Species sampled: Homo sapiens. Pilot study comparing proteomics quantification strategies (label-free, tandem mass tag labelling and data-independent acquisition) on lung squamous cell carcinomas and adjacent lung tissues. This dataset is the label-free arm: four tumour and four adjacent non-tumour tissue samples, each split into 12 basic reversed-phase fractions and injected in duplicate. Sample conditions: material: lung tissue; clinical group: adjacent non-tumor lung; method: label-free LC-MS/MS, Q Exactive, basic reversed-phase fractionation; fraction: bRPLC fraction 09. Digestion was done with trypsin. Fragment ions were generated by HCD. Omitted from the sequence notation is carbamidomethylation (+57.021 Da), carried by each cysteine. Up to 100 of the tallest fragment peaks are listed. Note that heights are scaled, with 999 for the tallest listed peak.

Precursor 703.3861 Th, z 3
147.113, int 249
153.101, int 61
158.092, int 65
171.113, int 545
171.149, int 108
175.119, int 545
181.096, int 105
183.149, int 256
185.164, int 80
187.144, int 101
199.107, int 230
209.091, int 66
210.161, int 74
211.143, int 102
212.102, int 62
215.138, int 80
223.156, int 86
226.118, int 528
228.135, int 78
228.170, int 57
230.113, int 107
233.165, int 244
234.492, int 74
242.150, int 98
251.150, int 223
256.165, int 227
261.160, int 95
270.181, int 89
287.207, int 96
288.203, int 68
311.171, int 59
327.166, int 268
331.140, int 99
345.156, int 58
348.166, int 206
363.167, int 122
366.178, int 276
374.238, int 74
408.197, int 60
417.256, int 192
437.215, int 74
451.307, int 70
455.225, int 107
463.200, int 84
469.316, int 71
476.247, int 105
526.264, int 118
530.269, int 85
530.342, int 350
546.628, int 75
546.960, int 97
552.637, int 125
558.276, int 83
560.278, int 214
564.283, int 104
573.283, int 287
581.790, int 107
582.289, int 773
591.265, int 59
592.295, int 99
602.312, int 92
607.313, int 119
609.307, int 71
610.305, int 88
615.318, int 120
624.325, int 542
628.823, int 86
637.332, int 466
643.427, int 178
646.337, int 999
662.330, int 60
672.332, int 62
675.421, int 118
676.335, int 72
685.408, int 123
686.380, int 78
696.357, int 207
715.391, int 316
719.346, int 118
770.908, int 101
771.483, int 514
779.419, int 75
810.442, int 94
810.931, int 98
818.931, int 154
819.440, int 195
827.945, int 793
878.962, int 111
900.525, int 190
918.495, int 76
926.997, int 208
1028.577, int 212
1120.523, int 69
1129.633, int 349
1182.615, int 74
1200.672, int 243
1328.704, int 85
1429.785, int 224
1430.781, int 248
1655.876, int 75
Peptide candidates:
1) (carb)-VLPTPQTQATQEGALLNKR | 0.99
PTMs: carbamylation on the N-terminus | Calculated monoisotopic mass: 2107.1386 Da | Mass error: -1.0 ppm | Taxon: Homo sapiens | Order taken from the database: V1-L2, P3-T4, T7-Q8, G13-A14, N17-K18
Peaks accounted for:
ion	m/z
y1-NH3	158.092
y1	175.119
a2	228.170
int. GAL	242.150
b2	256.165
int. TPQ	327.166
y3	417.256
int. PQTQ	455.225
int. LLNK	469.316
int. PQTQA	526.264
y4	530.342
y5	643.427
y13 2+	715.391
y14-NH3 2+	770.908
y7	771.483
y14 2+	779.419
y15-NH3 2+	819.440
y15 2+	827.945
y8	900.525
y17 2+	926.997
y9	1028.577
y10	1129.633
y11	1200.672
y13	1429.785
y13 isotope	1430.781